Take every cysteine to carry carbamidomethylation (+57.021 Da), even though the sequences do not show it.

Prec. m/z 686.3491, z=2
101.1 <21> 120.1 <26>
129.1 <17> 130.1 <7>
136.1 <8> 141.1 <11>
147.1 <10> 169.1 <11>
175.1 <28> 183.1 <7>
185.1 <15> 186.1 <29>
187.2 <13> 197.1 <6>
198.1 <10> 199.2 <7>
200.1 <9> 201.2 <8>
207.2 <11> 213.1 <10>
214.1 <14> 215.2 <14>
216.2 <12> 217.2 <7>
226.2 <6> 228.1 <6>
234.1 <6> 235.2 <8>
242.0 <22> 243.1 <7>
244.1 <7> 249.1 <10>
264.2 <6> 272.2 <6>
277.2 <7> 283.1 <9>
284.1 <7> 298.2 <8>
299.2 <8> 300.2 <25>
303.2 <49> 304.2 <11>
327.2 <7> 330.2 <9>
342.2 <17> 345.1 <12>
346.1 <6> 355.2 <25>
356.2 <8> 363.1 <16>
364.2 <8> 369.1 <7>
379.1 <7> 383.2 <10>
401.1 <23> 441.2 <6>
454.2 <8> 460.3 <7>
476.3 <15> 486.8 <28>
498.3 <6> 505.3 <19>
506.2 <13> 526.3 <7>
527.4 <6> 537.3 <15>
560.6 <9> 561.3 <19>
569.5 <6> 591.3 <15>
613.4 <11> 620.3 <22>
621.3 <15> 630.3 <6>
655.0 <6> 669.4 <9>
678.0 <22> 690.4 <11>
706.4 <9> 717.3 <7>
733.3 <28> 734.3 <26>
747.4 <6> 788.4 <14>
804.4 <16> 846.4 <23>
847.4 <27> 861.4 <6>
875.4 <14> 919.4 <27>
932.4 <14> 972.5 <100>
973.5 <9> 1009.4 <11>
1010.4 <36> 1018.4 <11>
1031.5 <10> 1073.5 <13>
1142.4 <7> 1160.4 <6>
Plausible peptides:
1) FSQYLLDSDKR (99%)
Calculated monoisotopic mass: 1370.6830 Da
Share of listed intensity explained: 20%
Bond coverage: 7 of 10
Neutral mass: 1370.684 Da
Assigned peaks:
303.2  y2+
733.3  y6+
175.1  y1+
846.4  y7+
401.1  y3-NH3+
620.3  y5+
505.3  y4+ or y8++
363.1  b3+
345.1  b3-H2O+
1009.4  y8+
207.2  a2+
235.2  b2+
136.1  Imm-Y
526.3  b4+
498.3  a4+

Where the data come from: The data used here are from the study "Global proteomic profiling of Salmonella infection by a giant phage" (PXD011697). Sample from Salmonella phage SPN3US. Experimental condition: material: cells; medium: M9CA medium with glucose. Digestion enzyme: trypsin. Mass spectrometer: Orbitrap Fusion Lumos. MS2 resolution: low (0.5 m/z tolerance).